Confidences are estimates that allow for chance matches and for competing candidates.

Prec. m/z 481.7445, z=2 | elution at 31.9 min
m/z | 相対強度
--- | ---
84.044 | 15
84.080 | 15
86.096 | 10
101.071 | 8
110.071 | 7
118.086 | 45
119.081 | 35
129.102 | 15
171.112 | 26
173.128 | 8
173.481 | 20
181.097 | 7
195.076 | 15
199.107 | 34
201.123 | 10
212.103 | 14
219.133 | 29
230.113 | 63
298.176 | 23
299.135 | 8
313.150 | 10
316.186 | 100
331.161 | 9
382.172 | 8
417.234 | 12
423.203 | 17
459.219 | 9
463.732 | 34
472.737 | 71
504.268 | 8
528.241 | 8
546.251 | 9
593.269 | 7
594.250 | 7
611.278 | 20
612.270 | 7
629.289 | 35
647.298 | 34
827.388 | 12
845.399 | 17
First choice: TQTQSTPTV
Chance of being right: 99%
Modifications: none
Theoretical neutral mass: 961.4716 Da
Error: +2.9 ppm
Backbone bonds with an ion: 7 of 8
Protein: CREB-binding protein (CREBBP, Q92793)
Protein positions: 910-918
Residues the ladder does not order: T1-Q2
Ion assignments: y3 316.19 | prec-H2O++ 472.74 | b2 230.11 | y1 118.09 | b6-H2O 629.29 | b6 647.30 | internal TP 199.11 | y2 219.13 | internal TP-CO 171.11 | y3-H2O 298.18 | b8 845.40 | imm Q-NH3 84.04 | b2-H2O 212.10 | y4 417.23 | b8-H2O 827.39 | b3-H2O 313.15 | y2-H2O 201.12 | b4 459.22 | b5 546.25 | b3 331.16 | imm Q 101.07 | y5 504.27 | b5-H2O 528.24 | internal TP-H2O 181.10

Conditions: Sample source (organism): Homo sapiens. Recorded for this sample: run type: fraction series; strain: SK-N-MC expressing HLA-A*02:01; material: cells; health: Ewing sarcoma; treatment: interferon gamma; dose: 100 IU/mL; time: 24 h; extract: HLA class I peptides (bb7.2 immunoprecipitation); fraction: 9. No digest: the peptides were measured without adding a protease. Spectra from Orbitrap Fusion, fragmentation method HCD.